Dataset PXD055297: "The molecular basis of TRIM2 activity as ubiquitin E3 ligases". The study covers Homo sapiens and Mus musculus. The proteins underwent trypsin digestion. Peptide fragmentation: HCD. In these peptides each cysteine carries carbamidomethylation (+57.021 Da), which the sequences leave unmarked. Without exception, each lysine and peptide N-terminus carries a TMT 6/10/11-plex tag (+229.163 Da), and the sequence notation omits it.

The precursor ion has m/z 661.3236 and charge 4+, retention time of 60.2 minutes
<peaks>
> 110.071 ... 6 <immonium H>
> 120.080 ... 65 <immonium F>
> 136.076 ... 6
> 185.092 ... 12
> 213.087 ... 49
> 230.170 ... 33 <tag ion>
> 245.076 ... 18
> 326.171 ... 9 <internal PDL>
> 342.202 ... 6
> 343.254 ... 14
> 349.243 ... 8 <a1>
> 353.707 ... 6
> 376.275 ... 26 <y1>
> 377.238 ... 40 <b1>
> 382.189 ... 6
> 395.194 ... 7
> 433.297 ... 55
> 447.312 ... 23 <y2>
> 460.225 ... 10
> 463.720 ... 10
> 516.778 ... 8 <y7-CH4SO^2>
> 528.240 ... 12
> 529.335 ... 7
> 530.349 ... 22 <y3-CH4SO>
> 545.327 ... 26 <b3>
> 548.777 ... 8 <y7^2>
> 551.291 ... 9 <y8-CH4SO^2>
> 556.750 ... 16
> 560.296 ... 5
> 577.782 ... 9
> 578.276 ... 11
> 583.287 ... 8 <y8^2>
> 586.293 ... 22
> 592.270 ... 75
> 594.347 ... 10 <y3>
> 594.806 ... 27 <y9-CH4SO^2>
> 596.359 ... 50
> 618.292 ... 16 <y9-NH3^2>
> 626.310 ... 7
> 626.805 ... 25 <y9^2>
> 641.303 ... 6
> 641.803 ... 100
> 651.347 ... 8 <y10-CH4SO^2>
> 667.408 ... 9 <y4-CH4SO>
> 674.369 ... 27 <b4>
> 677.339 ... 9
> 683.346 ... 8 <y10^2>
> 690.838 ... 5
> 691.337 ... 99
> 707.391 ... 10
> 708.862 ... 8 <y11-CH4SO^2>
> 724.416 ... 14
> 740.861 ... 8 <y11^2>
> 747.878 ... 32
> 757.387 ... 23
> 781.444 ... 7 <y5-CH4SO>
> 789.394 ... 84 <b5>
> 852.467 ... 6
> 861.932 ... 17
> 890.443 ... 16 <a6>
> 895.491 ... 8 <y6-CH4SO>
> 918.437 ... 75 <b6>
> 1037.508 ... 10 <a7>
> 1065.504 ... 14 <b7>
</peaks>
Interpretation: FPAEDEFPDLSS(-18.01)HNNHM(+15.99)AK - fair, 75% or FPAEDEFPDLS(-18.01)SHNNHM(+15.99)AK - speculative, 10%
Too few site-determining ions to place the modification firmly.
Observed mass: 2641.265 Da